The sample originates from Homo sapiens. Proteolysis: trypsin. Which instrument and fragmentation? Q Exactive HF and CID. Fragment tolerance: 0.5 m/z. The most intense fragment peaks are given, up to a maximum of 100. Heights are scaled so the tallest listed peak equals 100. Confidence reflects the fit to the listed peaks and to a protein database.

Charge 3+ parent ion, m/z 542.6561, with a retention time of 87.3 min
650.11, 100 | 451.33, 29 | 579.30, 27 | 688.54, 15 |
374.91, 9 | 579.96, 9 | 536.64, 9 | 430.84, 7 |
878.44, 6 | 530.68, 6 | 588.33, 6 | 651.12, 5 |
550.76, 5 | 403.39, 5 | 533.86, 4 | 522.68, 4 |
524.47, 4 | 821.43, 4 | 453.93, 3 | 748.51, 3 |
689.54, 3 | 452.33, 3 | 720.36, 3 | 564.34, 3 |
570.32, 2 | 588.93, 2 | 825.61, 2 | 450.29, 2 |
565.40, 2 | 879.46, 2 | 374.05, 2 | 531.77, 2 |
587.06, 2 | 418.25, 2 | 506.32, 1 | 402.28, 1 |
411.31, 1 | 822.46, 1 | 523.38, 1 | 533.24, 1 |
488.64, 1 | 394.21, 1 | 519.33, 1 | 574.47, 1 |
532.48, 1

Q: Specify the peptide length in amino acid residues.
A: 10 amino acid residues.

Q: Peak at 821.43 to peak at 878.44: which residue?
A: The peaks are 57.01 apart, matching glycine (G) with residue mass 57.02.

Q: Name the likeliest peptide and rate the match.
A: (tmtpro)-LC(cam)AATGPSIK(tmtpro) [0.99]

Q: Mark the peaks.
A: 374.91 y4++ | 403.39 y5++ | 451.33 y1 | 452.33 y1 13C | 453.93 y6++ | 536.64 prec-H2O+++ | 564.34 y2 | 579.30 b9-H2O++ | 588.33 b9++ | 720.36 b4 | 748.51 y4 | 821.43 b5 | 822.46 b5 13C | 878.44 b6 | 879.46 b6 13C

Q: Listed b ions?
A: b4, b5, b6 and b9.

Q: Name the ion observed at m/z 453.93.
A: The identity of the m/z 453.93 peak is y6++: the last 6 residues (TGPSIK), charge 2+.

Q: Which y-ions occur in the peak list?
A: y1, y2, y4, y5 and y6.